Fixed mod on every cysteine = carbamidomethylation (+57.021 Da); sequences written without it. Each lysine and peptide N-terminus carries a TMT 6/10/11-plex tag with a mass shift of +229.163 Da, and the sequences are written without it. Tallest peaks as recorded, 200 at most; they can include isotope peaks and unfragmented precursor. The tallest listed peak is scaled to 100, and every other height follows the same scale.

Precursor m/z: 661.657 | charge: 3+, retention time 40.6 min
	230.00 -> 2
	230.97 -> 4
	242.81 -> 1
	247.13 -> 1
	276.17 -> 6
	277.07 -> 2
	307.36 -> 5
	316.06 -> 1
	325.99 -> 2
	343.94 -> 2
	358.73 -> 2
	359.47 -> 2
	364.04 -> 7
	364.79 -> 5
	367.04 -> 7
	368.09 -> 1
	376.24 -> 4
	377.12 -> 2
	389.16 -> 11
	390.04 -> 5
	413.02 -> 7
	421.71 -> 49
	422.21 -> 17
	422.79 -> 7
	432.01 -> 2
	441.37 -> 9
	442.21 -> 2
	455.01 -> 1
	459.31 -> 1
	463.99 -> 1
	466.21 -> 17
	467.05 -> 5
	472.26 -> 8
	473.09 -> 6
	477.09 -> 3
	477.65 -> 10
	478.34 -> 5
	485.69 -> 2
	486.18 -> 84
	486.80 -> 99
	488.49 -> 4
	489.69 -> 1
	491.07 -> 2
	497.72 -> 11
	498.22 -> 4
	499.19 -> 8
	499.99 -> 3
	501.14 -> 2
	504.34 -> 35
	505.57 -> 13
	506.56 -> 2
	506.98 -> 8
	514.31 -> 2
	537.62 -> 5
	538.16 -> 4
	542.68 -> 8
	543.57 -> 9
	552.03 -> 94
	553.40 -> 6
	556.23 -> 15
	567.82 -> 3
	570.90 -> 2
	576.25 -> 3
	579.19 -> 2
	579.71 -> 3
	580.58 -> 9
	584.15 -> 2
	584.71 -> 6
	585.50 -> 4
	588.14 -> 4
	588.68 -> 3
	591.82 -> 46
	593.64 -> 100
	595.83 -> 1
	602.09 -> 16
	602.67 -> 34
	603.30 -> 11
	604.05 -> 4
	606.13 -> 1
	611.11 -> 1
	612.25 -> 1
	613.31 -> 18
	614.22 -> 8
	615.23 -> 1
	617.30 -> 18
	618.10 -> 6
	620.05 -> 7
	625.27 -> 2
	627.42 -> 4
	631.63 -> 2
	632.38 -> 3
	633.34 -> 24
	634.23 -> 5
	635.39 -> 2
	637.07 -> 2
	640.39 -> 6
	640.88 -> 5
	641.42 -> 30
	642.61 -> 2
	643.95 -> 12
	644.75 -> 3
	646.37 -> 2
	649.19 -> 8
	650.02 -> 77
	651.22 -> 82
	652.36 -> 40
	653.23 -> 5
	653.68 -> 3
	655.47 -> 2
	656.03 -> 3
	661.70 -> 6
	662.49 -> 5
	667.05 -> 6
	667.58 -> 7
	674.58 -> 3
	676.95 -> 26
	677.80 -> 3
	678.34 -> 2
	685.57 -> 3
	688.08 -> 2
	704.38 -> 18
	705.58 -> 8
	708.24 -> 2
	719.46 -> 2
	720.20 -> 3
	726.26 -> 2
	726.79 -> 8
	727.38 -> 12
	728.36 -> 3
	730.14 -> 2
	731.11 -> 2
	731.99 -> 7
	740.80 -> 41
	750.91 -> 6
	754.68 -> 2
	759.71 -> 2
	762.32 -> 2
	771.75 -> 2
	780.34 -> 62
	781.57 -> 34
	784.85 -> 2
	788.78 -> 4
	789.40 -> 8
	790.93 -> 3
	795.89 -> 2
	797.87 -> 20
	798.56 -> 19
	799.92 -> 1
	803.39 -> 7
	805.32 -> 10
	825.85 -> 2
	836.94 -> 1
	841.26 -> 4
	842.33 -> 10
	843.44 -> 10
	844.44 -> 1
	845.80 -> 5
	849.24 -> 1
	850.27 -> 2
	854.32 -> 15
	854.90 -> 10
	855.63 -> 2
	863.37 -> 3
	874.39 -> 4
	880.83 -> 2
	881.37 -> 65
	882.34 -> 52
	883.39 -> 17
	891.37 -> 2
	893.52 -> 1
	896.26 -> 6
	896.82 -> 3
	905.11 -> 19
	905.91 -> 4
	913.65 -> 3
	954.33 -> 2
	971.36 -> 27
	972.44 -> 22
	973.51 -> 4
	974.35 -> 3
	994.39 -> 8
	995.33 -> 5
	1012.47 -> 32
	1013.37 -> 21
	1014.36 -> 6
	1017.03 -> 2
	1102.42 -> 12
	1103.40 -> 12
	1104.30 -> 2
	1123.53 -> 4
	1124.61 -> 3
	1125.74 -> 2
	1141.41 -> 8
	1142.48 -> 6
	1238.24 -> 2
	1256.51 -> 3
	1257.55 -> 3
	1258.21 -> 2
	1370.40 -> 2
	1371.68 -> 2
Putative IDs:
  HVFNDEMTEFDLTR (confidence 0.99)
PTMs: only the fixed ones
Monoisotopic mass: 1981.9407 Da
Source protein: D-2-hydroxyglutarate dehydrogenase (ydiJ, P77748)
Protein positions: 246-259
Peak labels: 276.17 [y2]; 367.04 [b1]; 368.09 [b1 isotope]; 389.16 [y3]; 421.71 [b5++]; 441.37 [y7++]; 466.21 [b2]; 467.05 [b2 isotope]; 486.18 [b6++ or y4-H2O]; 497.72 [y8-H2O++]; 504.34 [y4]; 506.98 [y8++]; 552.03 [b7++]; 602.67 [b8++]; 613.31 [b3]; 614.22 [b3 isotope]; 633.34 [y5-H2O]; 651.22 [y5]; 652.36 [y5 isotope]; 676.95 [y11-H2O++]; 727.38 [b4]; 728.36 [b4 isotope]; 740.80 [b10++]; 780.34 [y6]; 797.87 [b11++]; 842.33 [b5]; 854.32 [b12++]; 881.37 [y7]; 905.11 [b13++]; 971.36 [b6]; 1012.47 [y8]; 1013.37 [y8 isotope]; 1102.42 [b7]; 1141.41 [y9]; 1142.48 [y9 isotope]; 1256.51 [y10]

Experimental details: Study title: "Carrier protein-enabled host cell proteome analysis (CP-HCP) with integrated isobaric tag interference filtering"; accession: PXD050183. The biological source of the sample is Escherichia coli. Sample conditions: strain: DH5-alpha; material: cell lysate digest; medium: LB broth. Proteins were proteolysed with trypsin. Spectra were acquired by CID fragmentation; the instrument was Orbitrap Fusion. Fragment m/z values are accurate only to about 0.5.